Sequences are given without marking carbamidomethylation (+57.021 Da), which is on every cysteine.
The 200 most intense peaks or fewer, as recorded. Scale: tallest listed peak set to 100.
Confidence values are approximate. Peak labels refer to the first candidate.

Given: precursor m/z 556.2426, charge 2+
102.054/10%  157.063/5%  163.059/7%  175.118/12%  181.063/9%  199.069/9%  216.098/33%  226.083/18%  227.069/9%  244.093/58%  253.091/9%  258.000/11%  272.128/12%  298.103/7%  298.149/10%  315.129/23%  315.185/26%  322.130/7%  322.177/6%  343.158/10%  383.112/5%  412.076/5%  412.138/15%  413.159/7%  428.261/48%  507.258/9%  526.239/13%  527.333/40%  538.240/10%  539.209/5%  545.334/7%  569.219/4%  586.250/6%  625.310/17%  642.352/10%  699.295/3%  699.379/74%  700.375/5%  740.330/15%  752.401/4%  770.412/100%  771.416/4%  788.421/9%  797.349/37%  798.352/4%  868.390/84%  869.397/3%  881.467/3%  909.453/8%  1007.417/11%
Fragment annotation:
* 770.412 = y(8)-H3PO4
* 868.390 = y(8)
* 699.379 = y(7)-H3PO4
* 244.093 = b(2)
* 428.261 = y(4)-H3PO4
* 527.333 = y(5)-H3PO4
* 797.349 = y(7)
* 216.098 = a(2)
* 315.129 = b(3)
* 226.083 = b(2)-H2O
* 625.310 = y(5)
* 740.330 = y(6)
* 526.239 = y(4)
* 175.118 = y(1)
* 642.352 = y(6)-H3PO4
* 102.054 = E immonium
* 343.158 = internal AGDV
* 227.069 = b(2)-NH3
* 507.258 = parent-H3PO4++
* 413.159 = y(3)
* 298.103 = b(3)-NH3
* 586.250 = b(6)
* 771.416 = y(8)-H3PO4 isotope
* 569.219 = b(6)-NH3
* 798.352 = y(7) isotope
* 869.397 = y(8) isotope
Likeliest peptide: NEAGDVIGT[+79.9663]R
Conf.: 99%
Could also be: -
Molecular formula: C41H71N14O20P | Precursor mass error: -0.0 ppm | Matched intensity: 76% | Bond coverage: 7 of 9

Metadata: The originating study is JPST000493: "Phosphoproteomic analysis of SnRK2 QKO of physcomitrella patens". Recorded for this sample: organism: Physcomitrella patens. Protease for the digest: trypsin. Spectra were acquired on TripleTOF 5600.